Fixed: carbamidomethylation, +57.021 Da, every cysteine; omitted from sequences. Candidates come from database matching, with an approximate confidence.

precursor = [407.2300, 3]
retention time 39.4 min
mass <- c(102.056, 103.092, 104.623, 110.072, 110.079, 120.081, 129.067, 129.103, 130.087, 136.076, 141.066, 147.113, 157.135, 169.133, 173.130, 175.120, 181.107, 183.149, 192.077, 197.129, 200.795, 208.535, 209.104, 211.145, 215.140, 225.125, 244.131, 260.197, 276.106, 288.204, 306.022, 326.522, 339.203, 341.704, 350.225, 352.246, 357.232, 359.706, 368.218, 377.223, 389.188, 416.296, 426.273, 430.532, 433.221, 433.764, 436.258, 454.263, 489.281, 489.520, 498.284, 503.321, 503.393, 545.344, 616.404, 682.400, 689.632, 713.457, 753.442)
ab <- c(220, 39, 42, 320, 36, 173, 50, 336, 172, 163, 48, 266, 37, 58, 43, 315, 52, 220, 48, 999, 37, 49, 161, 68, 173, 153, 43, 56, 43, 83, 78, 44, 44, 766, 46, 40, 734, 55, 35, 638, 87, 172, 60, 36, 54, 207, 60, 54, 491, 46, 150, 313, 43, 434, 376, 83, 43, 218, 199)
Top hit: (-17.03)-QLEIAHEKLR
Chance of being right: 99%
Monoisotopic mass: 1218.6721 Da
Precursor mass error: -3.2 ppm
Protein match: Alpha-2-macroglobulin receptor-associated protein (LRPAP1, P30533)
Position in protein: 297-306
Measured neutral mass: 1218.668 Da
Labelled peaks: 102.056 = E immonium, 110.072 = H immonium, 175.120 = y1, 181.107 = internal AH-CO, 197.129 = a2, 209.104 = internal AH, 225.125 = b2, 288.204 = y2, 341.704 = y5 2+, 368.218 = y6-H2O 2+, 377.223 = y6 2+, 416.296 = y3, 433.764 = y7 2+, 489.281 = y8-H2O 2+, 498.284 = y8 2+, 545.344 = y4, 682.400 = y5, 753.442 = y6

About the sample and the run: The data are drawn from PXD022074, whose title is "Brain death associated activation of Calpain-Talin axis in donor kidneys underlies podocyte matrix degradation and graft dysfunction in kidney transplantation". The sample derives from Homo sapiens. Recorded for this sample: run type: fraction series; material: kidney cortex biopsy, pooled; fraction: gel slice 15. The proteins were cleaved with trypsin. Measured on Q Exactive HF.